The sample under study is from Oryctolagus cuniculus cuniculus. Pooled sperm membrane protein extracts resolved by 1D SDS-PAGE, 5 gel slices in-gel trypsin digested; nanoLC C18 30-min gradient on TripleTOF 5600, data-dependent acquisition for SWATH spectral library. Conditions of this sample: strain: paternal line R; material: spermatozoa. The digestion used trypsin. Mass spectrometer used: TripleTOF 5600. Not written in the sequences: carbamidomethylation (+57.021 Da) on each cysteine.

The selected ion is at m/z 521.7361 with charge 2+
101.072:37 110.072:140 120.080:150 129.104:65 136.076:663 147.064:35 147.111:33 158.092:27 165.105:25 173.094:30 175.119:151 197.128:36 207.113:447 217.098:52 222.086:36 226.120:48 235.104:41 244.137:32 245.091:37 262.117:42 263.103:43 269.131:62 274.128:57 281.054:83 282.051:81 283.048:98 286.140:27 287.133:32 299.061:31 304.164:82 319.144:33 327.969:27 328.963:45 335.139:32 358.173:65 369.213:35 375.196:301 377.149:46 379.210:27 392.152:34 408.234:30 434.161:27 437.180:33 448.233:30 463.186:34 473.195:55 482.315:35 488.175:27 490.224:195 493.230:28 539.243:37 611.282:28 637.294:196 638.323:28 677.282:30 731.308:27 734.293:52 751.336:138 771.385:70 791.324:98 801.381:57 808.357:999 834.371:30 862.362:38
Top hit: AYGNFDAER [99%]
Modifications: none
Precursor mass error: +5.8 ppm
Explained intensity: 66%
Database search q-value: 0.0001
Protein: Annexin (ICE2, A0A5F9DEV8)
Protein positions: 29-37
Protein's organism: Oryctolagus cuniculus
Precursor neutral mass: 1041.458 Da
Residues whose order the peaks leave open: A1-Y2
Fragment ions: 175.119 y1 | 304.164 y2 | 375.196 y3 | 490.224 y4 | 637.294 y5 | 751.336 y6 | 808.357 y7 | 235.104 b2 | 158.092 y1-NH3 | 287.133 y2-NH3 | 358.173 y3-NH3 | 473.195 y4-NH3 | 791.324 y7-NH3 | 217.098 b2-H2O | 207.113 a2 | 262.117 internal-NF | 263.103 internal-FD | 120.080 immonium F | 136.076 immonium Y